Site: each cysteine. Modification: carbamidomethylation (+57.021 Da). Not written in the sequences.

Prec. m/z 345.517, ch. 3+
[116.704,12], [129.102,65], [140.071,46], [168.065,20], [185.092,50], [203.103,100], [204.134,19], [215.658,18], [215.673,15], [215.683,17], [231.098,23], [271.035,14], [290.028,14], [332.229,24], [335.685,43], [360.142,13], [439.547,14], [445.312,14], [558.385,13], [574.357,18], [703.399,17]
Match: TETEELKGK 0.99
Chemical formula: C43H75N11O18; Explained intensity: 52%; Cleavages seen: 6 of 8; Organism: Stylophora pistillata; Stretches of unproven order: T1-E2, G8-K9
Assigned peaks:
[116.704,12] [?], [129.102,65] [y1-H2O], [140.071,46] [?], [168.065,20] [?], [185.092,50] [?], [203.103,100] [a2], [204.134,19] [y2], [215.658,18] [?], [215.673,15] [?], [215.683,17] [?], [231.098,23] [b2], [271.035,14] [?], [290.028,14] [?], [332.229,24] [y3], [335.685,43] [?], [360.142,13] [int. ETE], [439.547,14] [?], [445.312,14] [y4], [558.385,13] [?], [574.357,18] [y5], [703.399,17] [y6]

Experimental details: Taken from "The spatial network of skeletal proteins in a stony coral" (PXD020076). Sample origin: Stylophora pistillata. The enzyme used for digestion was trypsin. Instrument = Q Exactive HF.